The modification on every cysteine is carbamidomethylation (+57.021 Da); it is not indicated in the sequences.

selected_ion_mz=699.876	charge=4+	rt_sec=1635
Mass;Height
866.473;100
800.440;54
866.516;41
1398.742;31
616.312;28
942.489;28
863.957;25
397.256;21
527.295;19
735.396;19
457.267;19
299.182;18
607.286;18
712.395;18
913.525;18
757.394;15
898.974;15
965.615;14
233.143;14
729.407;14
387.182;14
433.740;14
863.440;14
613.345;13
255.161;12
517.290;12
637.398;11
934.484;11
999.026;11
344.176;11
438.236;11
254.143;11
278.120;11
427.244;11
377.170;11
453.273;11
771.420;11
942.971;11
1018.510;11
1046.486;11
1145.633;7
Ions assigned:
mz,ion
397.256,y3
712.395,y6
866.473,y8
433.740,y8 2+
735.396,y13 2+
863.440,y15 2+
898.974,y16 2+
942.489,y17 2+
999.026,y18 2+
616.312,b6
729.407,b7
800.440,b8
913.525,b9
1398.742,precursor 2+
607.286,int(PGVSEH)
Ranking:
#1 GLM[Oxidation]NIALAISAQQVNYNLPGVSEHLK 90%
Formula: C123H202N34O38S; Calculated monoisotopic mass: 2795.4640 Da; Intensity explained: 53%; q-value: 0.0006; Measured neutral mass: 2795.475 Da; Order not fixed by the main ion series: G1-A6, V14-L18, P19-G20, V21-E23, H24-K26

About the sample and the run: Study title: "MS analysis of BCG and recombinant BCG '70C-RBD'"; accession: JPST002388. Conditions of this sample: organism: Mycobacterium bovis BCG; medium: Sauton medium; extract: SDS-PAGE gel band, in-gel trypsin digest. Protease used: trypsin. MS/MS acquired on TripleTOF 5600.